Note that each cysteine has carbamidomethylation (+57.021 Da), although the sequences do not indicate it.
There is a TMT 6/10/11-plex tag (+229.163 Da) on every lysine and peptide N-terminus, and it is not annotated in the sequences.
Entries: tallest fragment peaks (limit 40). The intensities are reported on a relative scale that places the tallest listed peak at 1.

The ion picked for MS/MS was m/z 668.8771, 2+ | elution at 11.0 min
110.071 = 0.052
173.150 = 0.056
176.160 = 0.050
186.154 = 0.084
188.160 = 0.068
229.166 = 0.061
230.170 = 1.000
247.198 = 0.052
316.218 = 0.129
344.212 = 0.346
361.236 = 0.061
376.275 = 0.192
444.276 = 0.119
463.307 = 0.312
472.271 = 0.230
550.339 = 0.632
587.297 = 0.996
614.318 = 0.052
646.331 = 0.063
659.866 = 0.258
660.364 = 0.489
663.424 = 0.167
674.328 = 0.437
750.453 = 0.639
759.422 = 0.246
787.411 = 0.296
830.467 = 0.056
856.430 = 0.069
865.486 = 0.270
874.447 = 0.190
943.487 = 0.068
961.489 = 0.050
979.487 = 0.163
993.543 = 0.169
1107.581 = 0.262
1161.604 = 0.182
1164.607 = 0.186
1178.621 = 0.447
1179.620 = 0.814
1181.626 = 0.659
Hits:
1. NQDSISSK, 99%
Elemental formula: C50[13C]8H99N13[15N]2O20
Calculated monoisotopic mass: 1335.7400 Da
Precursor mass error: -0.3 ppm
Cleavages seen: 7 of 7
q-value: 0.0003
Source protein: Albumin (ALB, P02768)
Position in protein: 291-298
Cleavage: one end was not made by the enzyme
Order not shown by the fragments: none
Interpreted peaks:
230.170 → whole tag
316.218 → a1
344.212 → b1
376.275 → y1
444.276 → a2
463.307 → y2
472.271 → b2
550.339 → y3
587.297 → b3
646.331 → a4
659.866 → p-H2O++
660.364 → p-NH3++
663.424 → y4
674.328 → b4
750.453 → y5
759.422 → a5
787.411 → b5
856.430 → b6-H2O
865.486 → y6
874.447 → b6
993.543 → y7

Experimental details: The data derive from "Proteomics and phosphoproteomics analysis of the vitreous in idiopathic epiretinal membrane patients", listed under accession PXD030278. This one is from Homo sapiens. For digestion, trypsin was used. Spectra were acquired by HCD fragmentation; the instrument was Orbitrap Exploris 480.